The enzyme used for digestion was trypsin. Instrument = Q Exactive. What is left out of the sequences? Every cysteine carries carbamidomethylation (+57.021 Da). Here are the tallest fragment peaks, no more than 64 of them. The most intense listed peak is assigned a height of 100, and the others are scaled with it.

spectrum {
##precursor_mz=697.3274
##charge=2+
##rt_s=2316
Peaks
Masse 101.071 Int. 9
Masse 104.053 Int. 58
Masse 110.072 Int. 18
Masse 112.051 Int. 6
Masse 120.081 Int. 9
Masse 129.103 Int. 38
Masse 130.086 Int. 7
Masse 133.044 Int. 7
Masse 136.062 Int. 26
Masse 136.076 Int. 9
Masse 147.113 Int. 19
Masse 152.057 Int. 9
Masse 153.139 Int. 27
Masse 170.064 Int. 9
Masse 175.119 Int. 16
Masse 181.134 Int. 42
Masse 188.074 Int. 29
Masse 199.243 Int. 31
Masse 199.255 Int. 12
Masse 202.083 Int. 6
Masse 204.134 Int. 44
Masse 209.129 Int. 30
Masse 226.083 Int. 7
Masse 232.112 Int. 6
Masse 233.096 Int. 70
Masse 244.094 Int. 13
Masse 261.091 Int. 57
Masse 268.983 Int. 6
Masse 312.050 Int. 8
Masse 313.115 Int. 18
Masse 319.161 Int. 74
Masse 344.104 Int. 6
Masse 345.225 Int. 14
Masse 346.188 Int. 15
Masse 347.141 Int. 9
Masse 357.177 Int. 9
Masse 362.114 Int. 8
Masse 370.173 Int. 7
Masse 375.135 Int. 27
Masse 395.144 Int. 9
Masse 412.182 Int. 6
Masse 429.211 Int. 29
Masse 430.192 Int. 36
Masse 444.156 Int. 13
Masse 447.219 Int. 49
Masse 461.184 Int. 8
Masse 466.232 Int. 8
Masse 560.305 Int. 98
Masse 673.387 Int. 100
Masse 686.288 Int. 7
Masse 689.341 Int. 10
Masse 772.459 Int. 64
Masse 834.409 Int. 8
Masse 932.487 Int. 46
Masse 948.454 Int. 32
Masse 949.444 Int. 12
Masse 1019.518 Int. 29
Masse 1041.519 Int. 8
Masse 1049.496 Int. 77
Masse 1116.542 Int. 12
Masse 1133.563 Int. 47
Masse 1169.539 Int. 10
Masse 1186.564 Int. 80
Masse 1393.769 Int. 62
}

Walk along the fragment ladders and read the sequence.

The precursor ion (m/z 697.3274, charge 2+) has a neutral mass of 1392.640 Da.

y ladder as read from the C-terminus, with water plus a proton (19.018) as the base:
y1 147.113: +128.095 = K
y2 204.134: +57.021 = G
y3 319.161: +115.027 = D
y4 447.219: +128.058 = Q
y5 560.305: +113.086 = L/I
y6 673.387: +113.082 = L/I
y7 772.459: +99.072 = V
y8 932.487: +160.028 = C(+57.02)
y9 1019.518: +87.031 = S
y10 1133.563: +114.045 = N
Step from the final y ion to the whole peptide (MH+): 260.08 = a gap consistent with E + M

b fragments, read from the N-terminus, starting with one proton (1.007):
b2 261.091: +260.084 = a gap consistent with E + M
b3 375.135: +114.044 = N

What the steps support is [260.084 Da]NSCVLLQDGK; they leave the rest open. Each L may be isoleucine.

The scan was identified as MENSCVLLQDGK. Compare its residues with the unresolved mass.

The gap of 260.084 is ME, calculated 260.083.
Calculated mass 1392.638 Da; observed 1392.640 Da.

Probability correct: 0.99
Identified fragments:
  101.071 Q immonium
  104.053 M immonium
  129.103 y1-18
  130.086 y1-17
  133.044 C(cam) immonium
  147.113 y1
  202.083 int. NS
  204.134 y2
  226.083 int. EN-18
  233.096 a2
  244.094 int. EN
  261.091 b2
  319.161 y3
  344.104 int. NSC-18
  347.141 a3
  357.177 int. LQD
  362.114 int. NSC
  375.135 b3
  429.211 y4-18
  430.192 y4-17
  444.156 b4-18
  447.219 y4
  461.184 int. NSCV
  560.305 y5
  673.387 y6
  772.459 y7
  932.487 y8
  1019.518 y9
  1116.542 y10-17
  1133.563 y10